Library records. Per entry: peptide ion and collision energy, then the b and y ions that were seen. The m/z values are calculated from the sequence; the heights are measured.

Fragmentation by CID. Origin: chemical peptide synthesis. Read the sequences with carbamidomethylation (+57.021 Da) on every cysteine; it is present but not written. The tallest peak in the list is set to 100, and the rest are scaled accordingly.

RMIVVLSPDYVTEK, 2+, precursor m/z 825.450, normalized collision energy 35
276.155 6 y2
288.149 1 b2
377.203 30 y3
400.247 3 b7(2+)
401.233 3 b3
426.211 2 y7(2+)
476.271 11 y4
500.301 11 b4
526.269 2 y9(2+)
587.818 8 b10(2+)
599.370 15 b5
625.337 1 y11(2+)
637.352 9 b11(2+)
639.335 63 y5
687.876 7 b12(2+)
712.454 45 b6
747.400 8 y13(2+)
752.397 15 b13(2+)
754.362 12 y6
799.486 67 b7
851.415 26 y7
896.539 2 b8
938.447 23 y8
1011.566 100 b9
1051.531 10 y9
1150.599 9 y10
1174.629 27 b10
1249.667 3 y11
1273.697 41 b11
1362.751 3 y12
1374.745 18 b12
1493.792 5 y13
1503.788 21 b13

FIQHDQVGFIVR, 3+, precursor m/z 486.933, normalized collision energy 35
175.119 1 y1
194.139 1 y3(2+)
261.160 6 b2
263.642 1 b4(2+)
267.674 4 y4(2+)
274.187 8 y2
296.184 4 y5(2+)
321.156 1 b5(2+)
345.719 4 y6(2+)
385.185 7 b6(2+)
387.271 18 y3
389.218 1 b3
409.748 2 y7(2+)
434.719 32 b7(2+)
463.230 14 b8(2+)
467.261 1 y8(2+)
526.277 1 b4
534.340 21 y4
535.791 7 y9(2+)
536.764 9 b9(2+)
591.361 100 y5
593.306 6 b10(2+)
599.820 46 y10(2+)
641.304 2 b5
642.840 1 b11(2+)
656.362 6 y11(2+)
690.430 7 y6
769.363 12 b6
818.488 1 y7
868.431 5 b7
925.453 2 b8
933.515 1 y8
1072.521 1 b9

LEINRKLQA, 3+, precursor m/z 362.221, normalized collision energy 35
243.134 18 b2
308.200 1 y5(2+)
313.685 1 b5(2+)
331.198 4 y3
356.218 16 b3
377.732 1 b6(2+)
421.764 100 y7(2+)
434.274 2 b7(2+)
459.293 1 y4
470.261 1 b4
486.285 73 y8(2+)
498.303 8 b8(2+)
615.394 1 y5
626.362 1 b5
729.437 1 y6
867.541 1 b7

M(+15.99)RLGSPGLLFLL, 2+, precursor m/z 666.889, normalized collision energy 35
245.186 6 y2
304.144 1 b2
392.254 4 y3
417.228 1 b3
471.266 15 b9(2+)
474.249 2 b4
505.338 5 y4
544.800 63 b10(2+)
561.281 12 b5
601.342 100 b11(2+)
618.422 1 y5
658.334 7 b6
675.444 1 y6
715.356 1 b7
772.497 10 y7
828.440 9 b8
859.529 1 y8
916.550 1 y9
941.524 19 b9
1029.634 1 y10
1088.592 15 b10
1185.735 1 y11
1201.676 1 b11

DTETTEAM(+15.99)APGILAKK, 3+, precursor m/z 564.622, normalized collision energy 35
217.082 9 b2
230.168 1 y4(2+)
275.208 1 y2
315.221 1 y6(2+)
346.124 3 b3
346.245 3 y3
363.747 3 y7(2+)
399.266 2 y8(2+)
447.172 3 b4
459.329 1 y4
472.784 2 y9(2+)
508.302 12 y10(2+)
548.220 3 b5
572.823 6 y11(2+)
623.347 30 y12(2+)
629.434 1 y6
673.871 75 y13(2+)
677.262 1 b6
726.487 6 y7
738.392 100 y14(2+)
748.300 1 b7
788.916 1 y15(2+)
797.524 2 y8
895.335 1 b8
944.560 1 y9
966.372 1 b9
1015.597 1 y10
1120.446 1 b11
1417.651 1 b14

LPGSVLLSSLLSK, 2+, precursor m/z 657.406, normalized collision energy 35
211.144 2 b2
234.145 5 y2
268.166 2 b3
347.229 5 y3
355.198 3 b4
374.234 1 y7(2+)
454.266 11 b5
460.313 6 y4
480.310 1 y9(2+)
547.345 12 y5
552.337 2 y11(2+)
567.350 10 b6
600.864 100 y12(2+)
634.377 27 y6
680.434 4 b7
747.461 24 y7
767.466 4 b8
854.498 4 b9
860.545 40 y8
959.614 14 y9
967.582 7 b10
1046.646 5 y10
1080.666 4 b11
1103.667 17 y11
1167.698 1 b12
1200.720 4 y12

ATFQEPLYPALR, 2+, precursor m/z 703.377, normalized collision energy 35
288.203 1 y2
320.160 1 b3
359.240 1 y3
415.250 1 y7(2+)
448.219 4 b4
456.293 45 y4
543.801 5 y9(2+)
577.262 29 b5
617.335 10 y10(2+)
619.356 10 y5
667.859 2 y11(2+)
674.314 2 b6
732.440 2 y6
787.398 5 b7
829.493 100 y7
950.462 29 b8
958.536 24 y8
1047.515 1 b9
1086.594 4 y9
1118.552 1 b10
1231.636 3 b11
1233.663 1 y10
1334.710 1 y11

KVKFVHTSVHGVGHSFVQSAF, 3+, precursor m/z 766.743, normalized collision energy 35
228.171 1 b2
237.123 2 y2
252.171 1 b4(2+)
324.155 4 y3
356.266 2 b3
370.234 1 b6(2+)
420.758 1 b7(2+)
452.214 6 y4
464.274 1 b8(2+)
490.235 2 y9(2+)
503.334 2 b4
513.808 7 b9(2+)
551.282 3 y5
568.280 4 y11(2+)
582.338 17 b10(2+)
602.402 8 b5
610.849 11 b11(2+)
636.810 3 y12(2+)
660.383 15 b12(2+)
686.344 2 y13(2+)
688.893 14 b13(2+)
698.351 2 y6
729.860 3 y14(2+)
739.461 8 b6
780.384 2 y15(2+)
785.383 15 y7
800.939 7 b15(2+)
840.509 5 b7
874.473 41 b16(2+)
898.447 4 y17(2+)
922.442 3 y8
924.007 69 b17(2+)
927.541 3 b8
971.982 8 y18(2+)
979.463 20 y9
988.037 100 b18(2+)
1026.609 10 b9
1031.553 16 b19(2+)
1036.029 21 y19(2+)
1067.071 23 b20(2+)
1078.532 5 y10
1085.563 42 y20(2+)
1135.553 7 y11
1163.668 1 b10
1220.690 1 b11
1272.612 4 y12
1319.758 1 b12
1371.680 1 y13
1559.760 1 y15

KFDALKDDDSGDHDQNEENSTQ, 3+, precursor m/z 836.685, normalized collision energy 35
248.124 5 y2
276.171 1 b2
288.163 1 b5(2+)
335.156 3 y3
352.211 1 b6(2+)
391.198 6 b3
409.724 1 b7(2+)
449.199 4 y4
462.235 1 b4
467.237 3 b8(2+)
524.751 14 b9(2+)
568.267 1 b10(2+)
575.319 7 b5
578.242 4 y5
596.778 1 b11(2+)
654.291 11 b12(2+)
687.264 4 y12(2+)
703.414 5 b6
707.284 3 y6
722.821 9 b13(2+)
730.780 4 y13(2+)
780.334 28 b14(2+)
788.293 21 y14(2+)
821.327 4 y7
844.363 10 b15(2+)
845.807 3 y15(2+)
901.385 21 b16(2+)
903.320 3 y16(2+)
933.468 8 b8
949.386 8 y8
965.906 21 b17(2+)
967.368 8 y17(2+)
1023.910 5 y18(2+)
1030.427 73 b18(2+)
1048.495 12 b9
1059.428 18 y19(2+)
1064.413 3 y9
1087.449 100 b19(2+)
1116.942 17 y20(2+)
1130.965 90 b20(2+)
1135.527 1 b10
1190.476 54 y21(2+)
1201.472 4 y10
1307.575 3 b12
1316.499 1 y11
1373.520 1 y12
1444.634 1 b13
1460.552 5 y13
1559.661 2 b14
1575.579 1 y14
1687.719 1 b15
1690.606 1 y15
1801.762 1 b16
1805.633 1 y16
1930.805 1 b17
1933.728 1 y17

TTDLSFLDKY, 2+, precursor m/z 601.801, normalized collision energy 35
182.081 17 y1
203.103 18 b2
310.176 22 y2
318.130 35 b3
343.181 1 y5(2+)
425.203 30 y3
431.214 21 b4
443.239 1 y7(2+)
511.264 15 b9(2+)
518.246 16 b5
538.287 32 y4
551.277 4 y9(2+)
665.314 13 b6
685.356 45 y5
772.388 92 y6
778.398 16 b7
885.472 26 y7
893.425 32 b8
1000.499 100 y8
1021.520 66 b9
1101.546 3 y9

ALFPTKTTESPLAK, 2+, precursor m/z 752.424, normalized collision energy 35
218.150 2 y2
331.234 1 y3
332.197 3 b3
373.208 1 y7(2+)
380.224 1 b7(2+)
428.287 11 y4
429.250 2 b4
487.779 8 y9(2+)
495.269 1 b9(2+)
515.319 18 y5
530.297 2 b5
538.303 4 y10(2+)
538.785 4 b10(2+)
586.830 100 y11(2+)
587.311 100 b11(2+)
643.853 2 b12(2+)
644.361 5 y6
658.392 6 b6
660.364 74 y12(2+)
679.372 2 b13(2+)
716.906 3 y13(2+)
745.409 11 y7
759.440 1 b7
846.457 37 y8
860.488 1 b8
974.552 8 y9
989.530 12 b9
1075.599 8 y10
1076.562 10 b10
1172.652 46 y11
1173.615 26 b11
1286.699 4 b12
1319.721 3 y12
1357.736 5 b13

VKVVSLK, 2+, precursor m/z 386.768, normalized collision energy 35
147.113 3 y1
228.171 22 b2
257.173 1 b5(2+)
260.197 1 y2
273.186 1 y5(2+)
327.239 7 b3
337.234 19 y6(2+)
347.229 7 y3
426.307 3 b4
446.297 15 y4
513.340 1 b5
545.366 100 y5
626.424 5 b6
673.461 5 y6